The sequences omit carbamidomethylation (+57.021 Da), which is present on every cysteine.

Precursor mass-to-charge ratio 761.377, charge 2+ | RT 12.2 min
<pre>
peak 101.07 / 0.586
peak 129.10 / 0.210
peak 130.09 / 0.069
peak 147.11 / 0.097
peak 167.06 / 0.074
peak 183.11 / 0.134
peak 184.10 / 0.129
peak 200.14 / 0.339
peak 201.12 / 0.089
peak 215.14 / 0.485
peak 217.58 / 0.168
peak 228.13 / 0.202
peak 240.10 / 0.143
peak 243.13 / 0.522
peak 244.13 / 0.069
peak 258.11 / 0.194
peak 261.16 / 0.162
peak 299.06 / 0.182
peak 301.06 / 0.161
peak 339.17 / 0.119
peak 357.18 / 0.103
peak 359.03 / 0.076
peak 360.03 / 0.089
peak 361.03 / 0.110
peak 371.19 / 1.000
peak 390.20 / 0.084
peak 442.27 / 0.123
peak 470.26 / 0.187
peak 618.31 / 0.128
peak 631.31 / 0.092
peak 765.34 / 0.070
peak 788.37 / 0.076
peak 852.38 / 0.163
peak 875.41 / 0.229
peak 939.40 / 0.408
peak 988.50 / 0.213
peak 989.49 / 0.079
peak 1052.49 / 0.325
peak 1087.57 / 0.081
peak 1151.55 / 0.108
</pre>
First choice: LEQVLSSM[+15.9949]K[+100.0160]ENK - 0.99
Chemical formula: C63H108N16O25S
Calculated mass: 1520.7392 Da
Explained intensity: 82%
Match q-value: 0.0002
Neutral mass: 1520.739 Da
Residues the ladder does not order: L1-E2
Assignments: y_1 = 147.11 | y_2 = 261.16 | y_3 = 390.20 | y_4 = 618.31 | y_5 = 765.34 | y_6 = 852.38 | y_7 = 939.40 | y_8 = 1052.49 | y_9 = 1151.55 | b_2 = 243.13 | b_3 = 371.19 | b_4 = 470.26 | y_1-H2O = 129.10 | y_1-NH3 = 130.09 | y_6-CH4SO = 788.37 | y_7-CH4SO = 875.41 | y_8-CH4SO = 988.50 | a_2 = 215.14 | a_4 = 442.27 | LS-H2O internal = 183.11 | QV-CO internal = 200.14 | LS internal = 201.12 | QV internal = 228.13 | EQ-H2O internal = 240.10 | EQ internal = 258.11 | EQV internal = 357.18 | imm Q = 101.07

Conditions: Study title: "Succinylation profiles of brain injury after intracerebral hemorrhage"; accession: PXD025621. The sample was prepared from Mus musculus. Experimental condition: strain: C57BL/6; material: brain tissue; treatment: sham (saline injection); time: 3 days after surgery; extract: succinyllysine-enriched peptides. Proteolytic enzyme: trypsin. Acquired on Q Exactive HF with HCD.